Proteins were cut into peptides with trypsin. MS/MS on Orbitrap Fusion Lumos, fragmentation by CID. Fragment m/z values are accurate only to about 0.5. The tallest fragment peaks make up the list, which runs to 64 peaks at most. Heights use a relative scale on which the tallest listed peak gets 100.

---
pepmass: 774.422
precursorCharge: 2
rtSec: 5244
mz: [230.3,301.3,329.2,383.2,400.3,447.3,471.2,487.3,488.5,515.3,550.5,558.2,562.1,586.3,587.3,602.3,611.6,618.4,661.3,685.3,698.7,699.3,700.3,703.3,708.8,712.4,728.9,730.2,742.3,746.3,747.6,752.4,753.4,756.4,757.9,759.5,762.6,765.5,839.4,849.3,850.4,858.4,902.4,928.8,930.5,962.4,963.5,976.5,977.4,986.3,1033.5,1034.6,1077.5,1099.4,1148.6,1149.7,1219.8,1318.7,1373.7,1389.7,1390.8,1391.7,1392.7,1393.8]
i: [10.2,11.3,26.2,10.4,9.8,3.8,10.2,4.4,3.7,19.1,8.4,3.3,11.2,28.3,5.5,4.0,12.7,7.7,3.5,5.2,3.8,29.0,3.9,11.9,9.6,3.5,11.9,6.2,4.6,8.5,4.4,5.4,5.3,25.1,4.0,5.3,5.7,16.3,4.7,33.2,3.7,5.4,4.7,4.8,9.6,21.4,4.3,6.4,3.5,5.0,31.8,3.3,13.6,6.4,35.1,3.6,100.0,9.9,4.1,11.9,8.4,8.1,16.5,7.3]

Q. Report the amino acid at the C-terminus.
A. Arginine (R)

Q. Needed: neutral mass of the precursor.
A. 1546.829 Da, i.e. (m/z − 1.00728) × 2.

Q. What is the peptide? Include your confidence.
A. (+229.16)-VWAIAC(+57.02)FAPQR, almost certain

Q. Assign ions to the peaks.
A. 400.3 is y3, 471.2 is y4, 618.4 is y5, 849.3 is y7, 962.4 is y8, 1033.5 is y9, 1219.8 is y10, 329.2 is b1, 515.3 is b2, 586.3 is b3, 699.3 is b4, 930.5 is b6, 1077.5 is b7, 1148.6 is b8, 1373.7 is b10, 383.2 is y3-NH3, 752.4 is b5-H2O, 487.3 is a2, 558.2 is a3, 902.4 is a6, 765.5 is p-H2O++, 587.3 is b3 isotope, 700.3 is b4 isotope, 850.4 is y7 isotope, 963.5 is y8 isotope, 1034.6 is y9 isotope, 1149.7 is b8 isotope

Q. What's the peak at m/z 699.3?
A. mz=699.3; ion=b4; description=the first 4 residues (VWAI), charge 1+

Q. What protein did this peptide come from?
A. Protein argonaute-2 (Ago2, Q8CJG0), residues 451 to 461; the same sequence is also encoded elsewhere (other genes: 1).